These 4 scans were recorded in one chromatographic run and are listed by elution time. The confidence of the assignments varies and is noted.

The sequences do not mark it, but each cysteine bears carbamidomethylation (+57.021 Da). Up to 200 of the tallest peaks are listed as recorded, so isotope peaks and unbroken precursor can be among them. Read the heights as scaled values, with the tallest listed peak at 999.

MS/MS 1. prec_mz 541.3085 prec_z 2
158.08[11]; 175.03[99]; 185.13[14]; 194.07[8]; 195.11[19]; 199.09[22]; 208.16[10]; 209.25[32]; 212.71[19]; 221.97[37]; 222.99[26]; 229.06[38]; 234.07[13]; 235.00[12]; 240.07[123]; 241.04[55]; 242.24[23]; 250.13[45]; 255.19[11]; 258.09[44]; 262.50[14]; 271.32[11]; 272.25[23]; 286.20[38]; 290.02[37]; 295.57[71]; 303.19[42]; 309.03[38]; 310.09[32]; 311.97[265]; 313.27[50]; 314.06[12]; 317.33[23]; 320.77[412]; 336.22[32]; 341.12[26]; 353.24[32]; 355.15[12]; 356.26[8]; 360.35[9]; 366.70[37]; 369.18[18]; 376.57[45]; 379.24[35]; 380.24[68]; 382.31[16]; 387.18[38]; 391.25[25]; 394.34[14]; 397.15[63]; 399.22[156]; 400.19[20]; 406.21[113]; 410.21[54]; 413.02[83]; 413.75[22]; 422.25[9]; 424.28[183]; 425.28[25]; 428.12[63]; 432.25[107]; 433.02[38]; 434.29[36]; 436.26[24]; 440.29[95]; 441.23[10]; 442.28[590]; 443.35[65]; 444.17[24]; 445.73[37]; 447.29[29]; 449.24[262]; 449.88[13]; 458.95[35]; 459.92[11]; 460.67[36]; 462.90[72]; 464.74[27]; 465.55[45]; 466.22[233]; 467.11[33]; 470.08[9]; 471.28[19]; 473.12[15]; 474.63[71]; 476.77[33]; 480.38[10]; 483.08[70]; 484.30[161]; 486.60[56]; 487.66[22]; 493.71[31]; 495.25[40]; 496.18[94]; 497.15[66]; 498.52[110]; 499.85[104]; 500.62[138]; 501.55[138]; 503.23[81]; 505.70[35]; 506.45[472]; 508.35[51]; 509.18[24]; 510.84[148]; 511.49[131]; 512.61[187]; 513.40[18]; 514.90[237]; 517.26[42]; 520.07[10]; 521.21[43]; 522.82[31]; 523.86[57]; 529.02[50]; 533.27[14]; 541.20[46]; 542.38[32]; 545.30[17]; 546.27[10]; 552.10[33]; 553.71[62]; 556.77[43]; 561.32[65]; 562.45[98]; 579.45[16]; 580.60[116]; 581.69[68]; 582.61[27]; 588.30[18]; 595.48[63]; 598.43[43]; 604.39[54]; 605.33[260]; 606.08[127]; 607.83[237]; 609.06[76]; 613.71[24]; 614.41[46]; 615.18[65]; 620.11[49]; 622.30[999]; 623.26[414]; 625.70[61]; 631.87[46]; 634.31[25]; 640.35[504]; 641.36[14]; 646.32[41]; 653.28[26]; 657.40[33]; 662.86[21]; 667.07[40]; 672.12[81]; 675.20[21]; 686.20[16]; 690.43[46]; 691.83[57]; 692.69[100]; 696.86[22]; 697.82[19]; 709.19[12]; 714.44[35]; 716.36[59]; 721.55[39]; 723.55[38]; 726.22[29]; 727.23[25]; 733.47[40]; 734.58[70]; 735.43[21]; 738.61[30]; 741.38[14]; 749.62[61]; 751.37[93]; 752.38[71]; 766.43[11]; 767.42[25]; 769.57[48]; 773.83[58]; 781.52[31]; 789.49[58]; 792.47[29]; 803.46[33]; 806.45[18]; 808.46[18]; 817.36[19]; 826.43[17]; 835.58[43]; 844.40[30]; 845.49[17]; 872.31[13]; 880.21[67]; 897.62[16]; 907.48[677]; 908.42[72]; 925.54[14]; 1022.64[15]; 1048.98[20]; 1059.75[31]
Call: ALKEPPRDR (tentative, 55%)
Precursor neutral mass: 1080.602 Da
Interpreted peaks: 175.03: y_1, 640.35: y_5, 320.77: y_5++, 449.24: y_7++, 313.27: b_3, 442.28: b_4, 792.47: b_7, 907.48: b_8, 751.37: y_6-H2O, 424.28: b_4-H2O, 443.35: b_4 isotope, 641.36: y_5 isotope, 908.42: b_8 isotope

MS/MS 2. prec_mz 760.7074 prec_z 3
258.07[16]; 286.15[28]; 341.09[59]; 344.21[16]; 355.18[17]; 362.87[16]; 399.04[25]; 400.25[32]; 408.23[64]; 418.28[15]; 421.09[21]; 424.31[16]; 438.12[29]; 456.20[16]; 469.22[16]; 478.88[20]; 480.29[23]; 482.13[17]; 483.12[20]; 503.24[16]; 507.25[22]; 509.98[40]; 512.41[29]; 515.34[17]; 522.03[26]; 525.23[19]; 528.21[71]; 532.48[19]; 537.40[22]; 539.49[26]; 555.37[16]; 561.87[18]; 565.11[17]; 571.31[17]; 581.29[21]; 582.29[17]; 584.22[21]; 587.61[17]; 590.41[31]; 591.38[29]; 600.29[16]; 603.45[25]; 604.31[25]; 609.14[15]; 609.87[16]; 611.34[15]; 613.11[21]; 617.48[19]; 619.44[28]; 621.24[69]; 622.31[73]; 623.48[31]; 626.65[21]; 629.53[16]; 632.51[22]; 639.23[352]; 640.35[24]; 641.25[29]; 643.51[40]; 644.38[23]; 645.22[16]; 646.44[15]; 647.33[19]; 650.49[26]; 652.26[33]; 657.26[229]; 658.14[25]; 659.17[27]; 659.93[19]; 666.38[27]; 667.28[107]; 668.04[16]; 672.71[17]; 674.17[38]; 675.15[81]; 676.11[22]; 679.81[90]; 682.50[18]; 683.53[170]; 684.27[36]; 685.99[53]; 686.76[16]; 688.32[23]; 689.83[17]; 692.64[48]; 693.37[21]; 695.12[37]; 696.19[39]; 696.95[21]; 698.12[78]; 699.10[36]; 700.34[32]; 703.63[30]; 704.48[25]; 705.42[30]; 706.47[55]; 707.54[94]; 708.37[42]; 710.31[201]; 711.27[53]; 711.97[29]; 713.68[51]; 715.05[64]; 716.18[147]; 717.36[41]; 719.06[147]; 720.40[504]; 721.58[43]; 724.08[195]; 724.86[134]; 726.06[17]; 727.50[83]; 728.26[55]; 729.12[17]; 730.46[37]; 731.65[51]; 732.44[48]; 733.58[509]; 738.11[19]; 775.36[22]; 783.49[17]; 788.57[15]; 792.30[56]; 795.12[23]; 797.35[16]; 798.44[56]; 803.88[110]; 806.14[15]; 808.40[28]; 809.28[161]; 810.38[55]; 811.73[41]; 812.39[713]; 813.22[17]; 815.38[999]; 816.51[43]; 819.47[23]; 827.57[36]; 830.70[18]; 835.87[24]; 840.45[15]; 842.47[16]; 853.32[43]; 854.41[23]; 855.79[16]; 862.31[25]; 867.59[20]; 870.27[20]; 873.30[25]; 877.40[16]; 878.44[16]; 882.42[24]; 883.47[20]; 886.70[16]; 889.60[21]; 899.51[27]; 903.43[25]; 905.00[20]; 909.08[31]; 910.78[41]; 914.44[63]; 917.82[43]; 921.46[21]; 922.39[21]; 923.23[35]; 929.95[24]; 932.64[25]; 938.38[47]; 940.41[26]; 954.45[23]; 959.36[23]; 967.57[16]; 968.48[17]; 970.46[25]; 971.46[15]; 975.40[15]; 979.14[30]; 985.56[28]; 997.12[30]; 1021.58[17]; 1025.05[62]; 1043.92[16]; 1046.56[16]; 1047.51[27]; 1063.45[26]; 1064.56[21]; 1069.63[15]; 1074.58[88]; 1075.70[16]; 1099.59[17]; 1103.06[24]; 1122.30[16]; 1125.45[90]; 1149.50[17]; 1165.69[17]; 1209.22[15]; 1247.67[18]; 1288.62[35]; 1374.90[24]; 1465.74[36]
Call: EKNEGVPENPSNAVPEKTQVN (firm, 99%)
Mods: none; Precursor neutral mass: 2279.100 Da
Interpreted peaks: 815.38: y_7, 914.44: y_8, 985.56: y_9, 812.39: y_15++, 657.26: b_6, 1465.74: b_14, 733.58: b_14++, 1074.58: b_20++, 639.23: b_6-H2O or b_12-H2O++, 675.15: b_13-H2O++ or b_13-NH3++, 683.53: b_13++ or b_19+++, 803.88: y_15-NH3++ or y_15-H2O++, 658.14: b_6 isotope, 816.51: y_7 isotope

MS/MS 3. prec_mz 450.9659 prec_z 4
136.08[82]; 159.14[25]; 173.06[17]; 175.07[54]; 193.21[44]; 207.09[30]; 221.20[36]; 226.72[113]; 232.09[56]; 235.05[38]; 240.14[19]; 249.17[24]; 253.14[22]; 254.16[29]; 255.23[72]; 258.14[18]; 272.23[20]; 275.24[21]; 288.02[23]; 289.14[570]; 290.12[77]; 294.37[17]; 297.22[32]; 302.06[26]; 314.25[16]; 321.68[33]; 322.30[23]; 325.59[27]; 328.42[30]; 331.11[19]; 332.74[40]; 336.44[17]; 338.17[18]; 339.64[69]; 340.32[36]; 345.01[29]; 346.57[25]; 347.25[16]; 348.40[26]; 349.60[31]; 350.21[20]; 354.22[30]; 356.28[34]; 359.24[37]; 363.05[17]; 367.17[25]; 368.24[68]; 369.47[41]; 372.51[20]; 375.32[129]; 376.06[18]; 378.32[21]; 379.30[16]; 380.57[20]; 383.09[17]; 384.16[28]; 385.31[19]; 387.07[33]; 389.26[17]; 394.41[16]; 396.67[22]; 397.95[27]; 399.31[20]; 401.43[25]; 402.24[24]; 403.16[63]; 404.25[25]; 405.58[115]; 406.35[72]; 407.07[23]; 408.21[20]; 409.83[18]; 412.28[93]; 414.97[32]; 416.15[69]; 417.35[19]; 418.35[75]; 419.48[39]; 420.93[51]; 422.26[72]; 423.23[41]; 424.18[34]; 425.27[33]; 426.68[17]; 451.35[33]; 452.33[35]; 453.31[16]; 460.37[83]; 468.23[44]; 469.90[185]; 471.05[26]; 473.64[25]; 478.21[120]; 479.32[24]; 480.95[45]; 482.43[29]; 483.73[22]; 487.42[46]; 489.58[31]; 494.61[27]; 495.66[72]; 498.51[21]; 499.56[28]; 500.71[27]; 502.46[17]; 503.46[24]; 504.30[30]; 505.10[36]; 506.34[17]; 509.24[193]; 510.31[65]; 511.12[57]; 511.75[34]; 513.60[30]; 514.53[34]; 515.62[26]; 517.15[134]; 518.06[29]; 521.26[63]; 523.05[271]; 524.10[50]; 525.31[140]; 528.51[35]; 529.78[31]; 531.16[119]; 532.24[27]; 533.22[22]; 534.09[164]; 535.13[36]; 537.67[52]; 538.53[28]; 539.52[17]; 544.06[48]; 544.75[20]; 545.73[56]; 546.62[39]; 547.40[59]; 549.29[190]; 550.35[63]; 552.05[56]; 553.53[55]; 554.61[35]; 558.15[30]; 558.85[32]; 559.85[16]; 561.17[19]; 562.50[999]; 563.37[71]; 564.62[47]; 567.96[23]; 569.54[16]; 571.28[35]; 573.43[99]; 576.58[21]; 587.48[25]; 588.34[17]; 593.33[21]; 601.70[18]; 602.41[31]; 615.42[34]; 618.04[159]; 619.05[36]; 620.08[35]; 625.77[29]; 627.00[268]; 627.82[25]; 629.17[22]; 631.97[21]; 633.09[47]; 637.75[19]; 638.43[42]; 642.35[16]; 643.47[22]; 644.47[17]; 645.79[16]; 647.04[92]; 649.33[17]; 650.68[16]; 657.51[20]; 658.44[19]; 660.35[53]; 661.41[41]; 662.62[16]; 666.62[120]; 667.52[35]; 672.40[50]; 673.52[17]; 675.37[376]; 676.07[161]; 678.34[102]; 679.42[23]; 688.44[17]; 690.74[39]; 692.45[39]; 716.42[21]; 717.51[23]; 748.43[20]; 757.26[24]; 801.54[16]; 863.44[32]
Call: FSWGAEGQKPGFGYGGR (firm, 99%)
Mods: none; Precursor neutral mass: 1799.834 Da
Interpreted peaks: 175.07: y_1, 232.09: y_2, 289.14: y_3, 226.72: y_4++, 509.24: y_5, 405.58: y_8++, 469.90: y_9++, 534.09: y_10++, 562.50: y_11++, 375.32: y_11+++, 627.00: y_12++, 523.05: y_15+++, 478.21: b_4, 549.29: b_5, 678.34: b_6, 573.43: b_11++, 647.04: b_12++, 675.37: b_13++, 618.04: y_12-H2O++, 531.16: b_5-H2O, 136.08: Y immonium, 159.14: W immonium, 479.32: b_4 isotope, 510.31: y_5 isotope, 532.24: b_5-H2O isotope, 550.35: b_5 isotope, 679.42: b_6 isotope

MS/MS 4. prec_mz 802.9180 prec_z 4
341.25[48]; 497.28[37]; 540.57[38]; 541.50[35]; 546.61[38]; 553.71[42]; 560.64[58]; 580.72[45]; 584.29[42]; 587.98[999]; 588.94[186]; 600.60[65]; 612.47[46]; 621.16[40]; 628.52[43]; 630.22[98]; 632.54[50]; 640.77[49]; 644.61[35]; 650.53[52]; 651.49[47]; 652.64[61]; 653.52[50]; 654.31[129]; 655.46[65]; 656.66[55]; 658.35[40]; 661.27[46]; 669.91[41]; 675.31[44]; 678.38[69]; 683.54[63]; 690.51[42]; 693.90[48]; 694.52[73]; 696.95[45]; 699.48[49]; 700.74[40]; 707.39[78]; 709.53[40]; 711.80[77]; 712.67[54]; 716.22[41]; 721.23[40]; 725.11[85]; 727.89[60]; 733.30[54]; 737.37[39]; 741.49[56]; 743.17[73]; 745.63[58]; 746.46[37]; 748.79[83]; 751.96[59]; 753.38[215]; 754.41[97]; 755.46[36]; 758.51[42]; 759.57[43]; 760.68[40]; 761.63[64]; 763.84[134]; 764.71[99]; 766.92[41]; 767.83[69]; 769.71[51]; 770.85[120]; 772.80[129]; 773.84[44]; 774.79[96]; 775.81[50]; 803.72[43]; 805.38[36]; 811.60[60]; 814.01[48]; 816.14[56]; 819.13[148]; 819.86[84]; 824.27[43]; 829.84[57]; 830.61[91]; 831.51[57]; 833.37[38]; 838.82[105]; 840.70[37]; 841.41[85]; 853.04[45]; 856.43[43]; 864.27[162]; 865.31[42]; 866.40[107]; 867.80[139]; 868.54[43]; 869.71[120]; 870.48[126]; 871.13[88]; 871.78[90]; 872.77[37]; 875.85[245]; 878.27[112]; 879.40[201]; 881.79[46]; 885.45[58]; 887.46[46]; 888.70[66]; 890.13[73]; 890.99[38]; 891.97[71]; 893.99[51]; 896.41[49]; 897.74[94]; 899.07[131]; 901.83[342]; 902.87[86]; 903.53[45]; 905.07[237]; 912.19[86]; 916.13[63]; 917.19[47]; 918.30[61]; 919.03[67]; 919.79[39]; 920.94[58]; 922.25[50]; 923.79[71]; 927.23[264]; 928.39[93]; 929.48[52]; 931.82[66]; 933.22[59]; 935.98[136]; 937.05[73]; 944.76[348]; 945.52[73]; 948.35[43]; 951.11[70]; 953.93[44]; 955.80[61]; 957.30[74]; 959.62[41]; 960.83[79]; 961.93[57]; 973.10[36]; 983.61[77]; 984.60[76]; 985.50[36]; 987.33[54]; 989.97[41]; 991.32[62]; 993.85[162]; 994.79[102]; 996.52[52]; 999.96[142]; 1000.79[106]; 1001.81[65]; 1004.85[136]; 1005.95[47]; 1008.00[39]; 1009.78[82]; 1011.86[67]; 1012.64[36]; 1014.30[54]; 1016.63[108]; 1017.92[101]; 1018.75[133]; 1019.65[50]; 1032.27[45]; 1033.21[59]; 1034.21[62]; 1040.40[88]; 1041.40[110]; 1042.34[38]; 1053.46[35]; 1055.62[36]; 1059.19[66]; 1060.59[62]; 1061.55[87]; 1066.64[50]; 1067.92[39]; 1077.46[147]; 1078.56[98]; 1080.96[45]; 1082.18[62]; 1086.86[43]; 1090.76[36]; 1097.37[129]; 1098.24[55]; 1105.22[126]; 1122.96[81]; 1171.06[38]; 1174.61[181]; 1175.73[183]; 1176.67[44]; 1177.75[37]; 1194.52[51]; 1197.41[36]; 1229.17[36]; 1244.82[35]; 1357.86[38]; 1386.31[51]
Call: IVQVTAADAFLDLIRNM[Oxidation]FPPNLVEACFK (firm, 99%)
Mods: oxidation on M17; Precursor neutral mass: 3207.643 Da
Interpreted peaks: 654.31: y_5, 753.38: y_6, 866.40: y_7, 1077.46: y_9, 1174.61: y_10, 587.98: y_10++, 1040.40: y_17++, 1097.37: y_18++, 341.25: b_3, 1016.63: b_10, 871.13: b_16++, 944.76: b_17++, 1017.92: b_18++, 655.46: y_5 isotope, 754.41: y_6 isotope, 1078.56: y_9 isotope

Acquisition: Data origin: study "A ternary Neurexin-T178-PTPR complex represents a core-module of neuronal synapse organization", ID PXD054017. Species in the dataset: Mus musculus and Rattus norvegicus. Sample details: material: brain membrane fraction; treatment: affinity purification with anti-GBRG2; method: Orbitrap Elite, CID top10. Proteolysis: trypsin. The spectra were recorded with CID fragmentation. Fragment tolerance: 0.5 m/z.